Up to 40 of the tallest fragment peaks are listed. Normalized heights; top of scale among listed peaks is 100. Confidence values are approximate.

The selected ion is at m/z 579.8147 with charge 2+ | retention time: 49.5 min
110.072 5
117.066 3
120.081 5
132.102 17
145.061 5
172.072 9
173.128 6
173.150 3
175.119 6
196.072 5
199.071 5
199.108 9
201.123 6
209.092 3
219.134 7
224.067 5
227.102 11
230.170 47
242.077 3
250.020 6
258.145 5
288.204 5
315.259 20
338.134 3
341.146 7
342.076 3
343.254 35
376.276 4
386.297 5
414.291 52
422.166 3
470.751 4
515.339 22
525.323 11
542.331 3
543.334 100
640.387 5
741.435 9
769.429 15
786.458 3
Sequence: [+229.1629]-IAEPENGSL
Match confidence: 99%
Modified residues: a TMT 6/10/11-plex tag on the N-terminus
Monoisotopic mass: 1157.6131 Da
Precursor mass error: +1.5 ppm
Cleavages seen: 7 of 8
Protein's organism: Pisum sativum
Neutral mass: 1157.615 Da
Annotation:
ion	m/z
y(1)	132.102
y(2)	219.134
b(1)	343.254
b(2)	414.291
b(3)	543.334
b(4)	640.387
b(5)	769.429
y(2)-H2O	201.123
y(3)-H2O	258.145
b(3)-H2O	525.323
a(1)	315.259
a(2)	386.297
a(3)	515.339
a(5)	741.435
GS-CO internal	117.066
GS internal	145.061
NG internal	172.072
EP-CO internal	199.108
EP-H2O internal	209.092
EP internal	227.102
PEN internal	341.146
intact tag	230.170

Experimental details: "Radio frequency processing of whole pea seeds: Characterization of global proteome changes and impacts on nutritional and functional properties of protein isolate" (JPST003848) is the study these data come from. Sample: Lathyrus oleraceus subsp. oleraceus. Sample conditions: material: seed protein isolate. The protease used was trypsin. Mass spectrometer Q Exactive, fragmentation HCD.